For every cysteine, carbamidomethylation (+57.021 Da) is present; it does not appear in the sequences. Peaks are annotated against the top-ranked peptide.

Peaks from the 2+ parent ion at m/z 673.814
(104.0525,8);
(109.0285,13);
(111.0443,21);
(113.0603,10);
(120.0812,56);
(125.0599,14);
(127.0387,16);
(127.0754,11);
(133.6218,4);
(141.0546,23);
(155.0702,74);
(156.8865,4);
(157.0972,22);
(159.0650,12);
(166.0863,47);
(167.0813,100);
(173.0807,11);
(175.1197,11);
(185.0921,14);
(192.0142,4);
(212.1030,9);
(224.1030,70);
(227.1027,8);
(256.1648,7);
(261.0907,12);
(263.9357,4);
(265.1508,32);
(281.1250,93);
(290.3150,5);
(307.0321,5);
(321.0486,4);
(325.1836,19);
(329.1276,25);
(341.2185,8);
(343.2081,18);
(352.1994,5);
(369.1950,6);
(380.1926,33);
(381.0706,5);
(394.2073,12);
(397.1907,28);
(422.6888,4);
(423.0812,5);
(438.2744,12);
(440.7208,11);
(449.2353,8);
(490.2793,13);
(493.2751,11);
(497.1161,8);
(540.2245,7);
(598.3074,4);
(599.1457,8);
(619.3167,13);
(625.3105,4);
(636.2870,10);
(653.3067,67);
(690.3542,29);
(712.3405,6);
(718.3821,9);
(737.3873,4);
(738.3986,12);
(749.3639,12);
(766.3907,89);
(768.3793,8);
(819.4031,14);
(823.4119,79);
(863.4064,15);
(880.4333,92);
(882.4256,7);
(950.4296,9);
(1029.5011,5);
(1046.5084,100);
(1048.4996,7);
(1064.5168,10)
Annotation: 120.08 imm. F; 690.35 y6; 397.19 b3; 343.21 y3; 819.40 y7; 619.32 y5; 490.28 y4; 175.12 y1; 950.43 y8; 104.05 imm. M; 369.20 a3
Leading candidate: (pyro)-QWVMEAEFPAR
Match probability: 90%
Modified residues: cyclisation to pyroglutamate on the N-terminus
Calculated monoisotopic mass: 1345.6125 Da
Share of listed intensity explained: 13%
Stretches of unproven order: Q1-V3, P9-A10

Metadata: The proteins had been digested by trypsin. For these measurements the instrument was Orbitrap Fusion. Fragments with a clear isotope pattern were recalculated as singly charged ions.